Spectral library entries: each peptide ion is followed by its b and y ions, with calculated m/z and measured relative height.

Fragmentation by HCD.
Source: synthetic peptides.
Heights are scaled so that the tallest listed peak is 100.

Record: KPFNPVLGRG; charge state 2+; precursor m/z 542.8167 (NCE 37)
226.155 14 [b2]
232.140 1 [y2]
289.162 7 [y3]
299.687 7 [y6^2]
356.709 1 [y7^2]
373.223 10 [b3]
402.246 10 [y4]
478.769 11 [y9^2]
487.266 3 [b4]
501.314 7 [y5]
505.301 1 [b9^2]
598.367 100 [y6]
683.388 1 [b6]
712.410 53 [y7]
859.478 46 [y8]
956.531 68 [y9]

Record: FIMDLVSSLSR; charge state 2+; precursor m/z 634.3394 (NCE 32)
175.119 5 [y1]
261.160 47 [b2]
375.235 3 [y3]
392.200 2 [b3]
462.267 9 [y4]
507.227 12 [b4]
549.299 50 [y5]
620.311 2 [b5]
648.367 47 [y6]
761.452 29 [y7]
876.479 43 [y8]
1007.519 100 [y9]
1120.603 3 [y10]

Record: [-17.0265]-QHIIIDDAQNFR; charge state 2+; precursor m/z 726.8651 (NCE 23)
175.119 4 [y1]
249.098 59 [b2]
322.187 4 [y2]
362.182 100 [b3]
436.230 7 [y3]
475.266 78 [b4]
564.289 6 [y4]
588.350 26 [b5]
602.820 1 [y10^2]
635.326 11 [y5]
703.377 8 [b6]
750.353 14 [y6]
818.404 4 [b7]
865.380 51 [y7]
889.441 3 [b8]
978.464 52 [y8]
1017.500 2 [b9]
1091.548 30 [y9]
1131.543 1 [b10]
1204.632 8 [y10]
1278.611 1 [b11]